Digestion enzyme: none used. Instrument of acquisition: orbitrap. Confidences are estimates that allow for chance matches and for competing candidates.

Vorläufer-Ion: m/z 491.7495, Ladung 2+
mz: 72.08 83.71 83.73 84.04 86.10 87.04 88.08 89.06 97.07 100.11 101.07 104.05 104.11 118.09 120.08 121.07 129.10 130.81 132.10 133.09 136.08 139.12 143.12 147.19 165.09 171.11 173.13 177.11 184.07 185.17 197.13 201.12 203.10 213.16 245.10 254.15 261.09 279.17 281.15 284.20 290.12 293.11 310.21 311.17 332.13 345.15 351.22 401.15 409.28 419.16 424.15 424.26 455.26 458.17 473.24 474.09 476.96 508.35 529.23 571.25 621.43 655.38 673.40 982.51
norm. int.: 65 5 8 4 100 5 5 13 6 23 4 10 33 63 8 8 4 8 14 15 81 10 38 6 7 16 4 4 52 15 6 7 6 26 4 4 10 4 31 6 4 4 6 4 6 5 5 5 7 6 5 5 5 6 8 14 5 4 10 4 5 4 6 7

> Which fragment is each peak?
y1 +V = 118.09; y2 +Y = 281.15; b2 +GL = 171.11; b3 +L = 284.20; b5-H2O = 424.26; a2 = 143.12; internal-LS-CO = 173.13; internal-LS = 201.12; internal-ME = 261.09; internal-SAM = 290.12; internal-EY = 293.11; internal-AME = 332.13; internal-SAME = 419.16; internal-MEY = 424.15; immonium V = 72.08; immonium E-H2O = 84.04; immonium L/I = 86.10; immonium M = 104.05; immonium Y = 136.08

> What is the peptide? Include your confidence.
GLLSAMEYV (prob. 0.98)

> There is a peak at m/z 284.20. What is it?
The annotation at m/z 284.20 is b3, which stands for the first 3 residues (GLL), charge 1+.

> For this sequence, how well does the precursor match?
Expected m/z 491.7493; deviation +0.3 ppm.